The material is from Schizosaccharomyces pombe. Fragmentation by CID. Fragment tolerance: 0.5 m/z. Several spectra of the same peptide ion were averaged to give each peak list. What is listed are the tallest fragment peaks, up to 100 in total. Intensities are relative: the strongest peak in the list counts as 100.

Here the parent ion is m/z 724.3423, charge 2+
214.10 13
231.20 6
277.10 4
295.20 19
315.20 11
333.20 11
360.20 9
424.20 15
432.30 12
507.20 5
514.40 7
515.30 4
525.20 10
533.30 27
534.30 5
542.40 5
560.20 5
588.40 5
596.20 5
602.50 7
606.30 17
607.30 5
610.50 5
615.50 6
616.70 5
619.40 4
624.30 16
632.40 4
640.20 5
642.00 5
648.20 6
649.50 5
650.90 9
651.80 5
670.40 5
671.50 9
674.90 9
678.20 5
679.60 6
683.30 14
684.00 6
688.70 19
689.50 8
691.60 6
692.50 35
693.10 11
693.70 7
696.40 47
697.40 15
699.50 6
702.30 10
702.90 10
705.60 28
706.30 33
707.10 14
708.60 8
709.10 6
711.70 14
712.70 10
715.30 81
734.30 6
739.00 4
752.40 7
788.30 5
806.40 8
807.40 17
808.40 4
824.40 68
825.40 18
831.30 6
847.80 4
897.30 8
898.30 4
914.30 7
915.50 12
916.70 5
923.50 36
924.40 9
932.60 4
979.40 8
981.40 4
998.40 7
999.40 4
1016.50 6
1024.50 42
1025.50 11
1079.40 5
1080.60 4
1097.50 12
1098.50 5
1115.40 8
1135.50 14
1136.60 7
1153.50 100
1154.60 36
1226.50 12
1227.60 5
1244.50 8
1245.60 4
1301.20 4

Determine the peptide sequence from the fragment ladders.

The neutral mass of the precursor (m/z 724.3423, 2+) is 1446.670 Da.

The y series goes from the C-terminus, and its starting value is water plus a proton (19.018):
y? 333.20: +314.18 = a gap (could be K/Q + W, in either order)
y? 432.30: +99.10 = V
y? 533.30: +101.00 = T
y? 696.40: +163.10 = Y
y? 824.40: +128.00 = K/Q
y? 923.50: +99.10 = V
y? 1024.50: +101.00 = T
y? 1153.50: +129.00 = E
From the end of the y ladder to the whole peptide (MH+): 294.18 = a gap (could be F + F, or F + M(+15.99), or M + Y, or M(+15.99) + M(+15.99), in either order)

b ladder (N-terminus first), start = proton (1.007):
b2 295.20: +294.19 = a gap (could be F + F, or F + M(+15.99), or M + Y, or M(+15.99) + M(+15.99), in either order)
b3 424.20: +129.00 = E
b4 525.20: +101.00 = T
b5 624.30: +99.10 = V
b6 752.40: +128.10 = K/Q
b7 915.50: +163.10 = Y
b8 1016.50: +101.00 = T
b10 1244.50: +228.00 = a gap (could be D + L/I, or E + V, or M + P, or N + N, in either order)
Between the last b ion and the whole peptide (MH+ - H2O): 185.17 = a gap (could be A + N, or G + K/Q, in either order)

Joining the ladders at b 1244.50 and y 333.20: 129.02 = E

From these steps alone: [294.19]ETV(K/Q)YTVE[185.17].

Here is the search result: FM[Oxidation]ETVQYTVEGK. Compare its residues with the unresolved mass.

294.19 = FM[Oxidation] (calculated 294.104)
185.17 = GK (calculated 185.116)
Total: 1446.670 Da calculated, 1446.670 Da from the precursor.

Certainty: 0.99
Fragment ions:
277.10 → b2-H2O
295.20 → b2
315.20 → y3-H2O
333.20 → y3
424.20 → b3
432.30 → y4
507.20 → b4-H2O
525.20 → b4
533.30 → y5
534.30 → y5 iso1
596.20 → a5
606.30 → b5-H2O
624.30 → b5
650.90 → y11++
696.40 → y6
697.40 → y6 iso1
715.30 → p-H2O++
734.30 → b6-H2O
752.40 → b6
806.40 → y7-H2O
807.40 → y7-NH3
808.40 → y7-NH3 iso1
824.40 → y7
825.40 → y7 iso1
915.50 → b7
923.50 → y8
924.40 → y8 iso1
998.40 → b8-H2O
1016.50 → b8
1024.50 → y9
1025.50 → y9 iso1
1097.50 → b9-H2O
1135.50 → y10-H2O
1153.50 → y10
1154.60 → y10 iso1
1226.50 → b10-H2O
1244.50 → b10
1245.60 → b10 iso1